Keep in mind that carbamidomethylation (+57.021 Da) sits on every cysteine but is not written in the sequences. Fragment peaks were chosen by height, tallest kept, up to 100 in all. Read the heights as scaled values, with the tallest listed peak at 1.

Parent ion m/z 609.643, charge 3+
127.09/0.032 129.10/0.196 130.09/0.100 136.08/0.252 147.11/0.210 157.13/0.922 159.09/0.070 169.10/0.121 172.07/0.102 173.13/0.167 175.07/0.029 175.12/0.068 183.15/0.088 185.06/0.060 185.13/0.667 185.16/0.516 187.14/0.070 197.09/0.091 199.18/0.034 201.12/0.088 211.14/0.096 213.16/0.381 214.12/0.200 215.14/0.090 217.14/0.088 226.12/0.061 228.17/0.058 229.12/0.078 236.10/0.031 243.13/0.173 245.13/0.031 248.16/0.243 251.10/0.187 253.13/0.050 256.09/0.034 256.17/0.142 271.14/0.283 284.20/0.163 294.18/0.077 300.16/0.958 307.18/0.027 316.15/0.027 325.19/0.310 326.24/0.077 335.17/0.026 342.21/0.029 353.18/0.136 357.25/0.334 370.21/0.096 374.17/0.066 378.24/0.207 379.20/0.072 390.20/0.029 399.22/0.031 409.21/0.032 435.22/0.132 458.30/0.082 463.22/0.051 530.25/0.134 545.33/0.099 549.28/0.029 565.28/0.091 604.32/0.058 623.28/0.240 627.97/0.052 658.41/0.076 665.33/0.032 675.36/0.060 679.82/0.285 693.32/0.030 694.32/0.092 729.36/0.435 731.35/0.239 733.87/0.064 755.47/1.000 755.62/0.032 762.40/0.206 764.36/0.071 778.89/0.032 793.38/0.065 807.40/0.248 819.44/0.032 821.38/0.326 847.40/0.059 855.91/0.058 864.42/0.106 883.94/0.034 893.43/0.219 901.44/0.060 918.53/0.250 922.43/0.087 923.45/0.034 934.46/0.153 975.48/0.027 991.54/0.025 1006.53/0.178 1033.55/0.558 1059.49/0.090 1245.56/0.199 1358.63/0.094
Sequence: VNGVVIGEHEVEWMTK
Probability correct: 0.99
Other contenders: n/a
Modified residues: none; Calculated mass: 1825.9033 Da; Bond coverage: 14 of 15; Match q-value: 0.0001; Source protein: PurE domain-containing protein (PSYICH_LOCUS7516, A0A9P0GA29); Observed mass: 1825.907 Da
Annotated peaks: 147.11: y1+ | 248.16: y2+ | 379.20: y3+ | 565.28: y4+ | 694.32: y5+ | 793.38: y6+ | 922.43: y7+ | 1059.49: y8+ | 530.25: y8++ | 1245.56: y10+ | 623.28: y10++ | 1358.63: y11+ | 679.82: y11++ | 729.36: y12++ | 778.89: y13++ | 807.40: y14++ | 864.42: y15++ | 214.12: b2+ | 271.14: b3+ | 370.21: b4+ | 129.10: y1-H2O+ | 130.09: y1-NH3+ | 855.91: y15-NH3++ | 197.09: b2-NH3+ | 253.13: b3-H2O+ | 353.18: b4-NH3+ | 256.17: GVV internal | 399.22: VIGE internal | 159.09: immonium W
Likely also present: ALDYPLSTPIK [z=2] - 185.13: b2+ | 300.16: b3+ | 357.25: y3+ | 458.30: y4+ | 463.22: b4+ | 545.33: y5+ | 658.41: y6+ | 755.47: y7+ | 918.53: y8+ | 1033.55: y9+

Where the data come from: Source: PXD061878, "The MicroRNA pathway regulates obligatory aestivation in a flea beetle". The analysed material came from Psylliodes chrysocephalus. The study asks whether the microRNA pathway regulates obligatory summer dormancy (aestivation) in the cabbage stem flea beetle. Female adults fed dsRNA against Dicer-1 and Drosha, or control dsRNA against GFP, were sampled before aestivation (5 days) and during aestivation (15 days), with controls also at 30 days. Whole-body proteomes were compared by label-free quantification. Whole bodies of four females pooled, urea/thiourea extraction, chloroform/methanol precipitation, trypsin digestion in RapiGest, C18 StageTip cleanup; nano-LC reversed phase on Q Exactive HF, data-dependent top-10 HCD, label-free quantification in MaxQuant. Recorded for this sample: material: whole body, adult females (pool of 4). Protease for the digest: trypsin. Fragmentation was done with HCD.